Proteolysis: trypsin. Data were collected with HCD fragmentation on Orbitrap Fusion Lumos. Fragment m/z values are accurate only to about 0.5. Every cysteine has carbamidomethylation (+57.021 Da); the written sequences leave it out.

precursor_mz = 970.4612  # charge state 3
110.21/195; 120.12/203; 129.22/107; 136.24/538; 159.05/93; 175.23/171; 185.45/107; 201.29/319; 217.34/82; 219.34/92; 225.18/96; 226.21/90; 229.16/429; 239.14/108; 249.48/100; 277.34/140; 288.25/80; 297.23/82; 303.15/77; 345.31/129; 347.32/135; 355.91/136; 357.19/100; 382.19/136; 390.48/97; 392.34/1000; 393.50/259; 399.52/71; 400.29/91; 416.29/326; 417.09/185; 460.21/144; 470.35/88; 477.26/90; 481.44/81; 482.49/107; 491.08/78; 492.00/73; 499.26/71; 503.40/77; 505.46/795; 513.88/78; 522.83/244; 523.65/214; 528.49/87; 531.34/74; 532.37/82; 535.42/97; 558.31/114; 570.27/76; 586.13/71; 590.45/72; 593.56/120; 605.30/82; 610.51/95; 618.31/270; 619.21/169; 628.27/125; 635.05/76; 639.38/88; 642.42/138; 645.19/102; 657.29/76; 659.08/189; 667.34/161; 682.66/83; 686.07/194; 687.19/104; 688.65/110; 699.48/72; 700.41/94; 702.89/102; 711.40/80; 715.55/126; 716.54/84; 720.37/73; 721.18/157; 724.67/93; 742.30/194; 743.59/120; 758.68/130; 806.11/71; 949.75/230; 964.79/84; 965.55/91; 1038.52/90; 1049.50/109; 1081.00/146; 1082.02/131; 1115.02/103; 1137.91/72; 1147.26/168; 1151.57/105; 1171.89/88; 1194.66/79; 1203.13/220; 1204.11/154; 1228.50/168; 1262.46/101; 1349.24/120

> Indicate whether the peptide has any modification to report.
Yes, it bears oxidation on M21.

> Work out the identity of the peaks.
175.23,y1+
303.15,y2+
416.29,y3+
531.34,y4+
522.83,y8++
1262.46,y10+
1081.00,y20++
1203.13,y22++
229.16,b2+
392.34,b3+
505.46,b4+
618.31,b5+
724.67,b14++
201.29,a2+
590.45,a5+
964.79,parent-H2O+++
110.21,H immonium
120.12,F immonium
136.24,Y immonium
393.50,b3+ isotope

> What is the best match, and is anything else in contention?
DLYILMSHTSGSAAEAFAHTM(+15.99)QDLQR (prob. 99%)

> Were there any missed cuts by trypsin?
The peptide contains none.

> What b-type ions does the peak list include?
b2, b3, b4, b5 and b14.